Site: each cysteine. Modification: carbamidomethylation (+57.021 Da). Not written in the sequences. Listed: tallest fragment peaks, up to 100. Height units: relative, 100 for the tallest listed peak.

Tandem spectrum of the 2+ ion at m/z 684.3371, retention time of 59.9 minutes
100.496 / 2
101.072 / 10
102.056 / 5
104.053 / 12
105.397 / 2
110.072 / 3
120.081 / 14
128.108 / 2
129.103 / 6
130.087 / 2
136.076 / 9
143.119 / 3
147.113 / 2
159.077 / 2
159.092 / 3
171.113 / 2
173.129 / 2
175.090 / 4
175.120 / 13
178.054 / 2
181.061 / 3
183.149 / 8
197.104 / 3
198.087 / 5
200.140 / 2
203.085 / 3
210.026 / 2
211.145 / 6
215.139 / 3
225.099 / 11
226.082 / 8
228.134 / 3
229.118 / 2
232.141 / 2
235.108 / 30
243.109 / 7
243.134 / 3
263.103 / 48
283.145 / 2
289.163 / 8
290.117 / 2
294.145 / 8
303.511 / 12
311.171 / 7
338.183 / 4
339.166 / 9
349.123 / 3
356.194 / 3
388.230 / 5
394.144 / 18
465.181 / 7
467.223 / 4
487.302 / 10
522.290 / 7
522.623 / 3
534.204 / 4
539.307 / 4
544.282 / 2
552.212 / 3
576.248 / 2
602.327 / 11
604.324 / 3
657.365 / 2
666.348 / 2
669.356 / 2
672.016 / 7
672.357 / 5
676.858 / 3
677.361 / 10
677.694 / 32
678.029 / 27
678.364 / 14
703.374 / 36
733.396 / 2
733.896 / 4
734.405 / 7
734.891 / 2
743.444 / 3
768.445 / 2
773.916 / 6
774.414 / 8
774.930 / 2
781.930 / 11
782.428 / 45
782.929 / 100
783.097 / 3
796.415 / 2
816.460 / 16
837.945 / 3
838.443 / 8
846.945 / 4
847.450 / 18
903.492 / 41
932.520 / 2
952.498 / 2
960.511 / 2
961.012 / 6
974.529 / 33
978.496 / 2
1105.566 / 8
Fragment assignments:
mz,ion
175.12,y1
232.14,y2
289.16,y3
388.23,y4
487.30,y5
602.33,y6
703.37,y7
816.46,y8
903.49,y9
974.53,y10
1105.57,y11
263.10,b2
394.14,b3
465.18,b4
552.21,b5
544.28,y11-H2O 2+
534.20,b5-H2O
235.11,a2
290.12,internal-MAS
104.05,immonium M
120.08,immonium F
Peptide: DFMASITDVVGGR
Reliability: 99%
Elemental formula: C58H94N16O20S; Monoisotopic mass: 1366.6551 Da; Error: +3.3 ppm; Share of listed intensity explained: 37%; Bonds covered: 11 of 12; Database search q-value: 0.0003; Source protein: UPF0145 protein KB449_12085 (KB449_12085, A0ABT6TG73); Position in protein: 34-46; Measured neutral mass: 1366.660 Da; Order not fixed by the main ion series: D1-F2

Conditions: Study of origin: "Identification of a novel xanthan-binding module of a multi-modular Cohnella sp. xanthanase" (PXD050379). Sample species: Cohnella sp. Experimental condition: strain: 56 VKM B-36720; genome: JAZDQE000000000; material: culture supernatant (secretome); extract: in-gel tryptic digest. The enzyme used for digestion was trypsin. The instrument in this experiment was Q Exactive HF; ions were fragmented by HCD.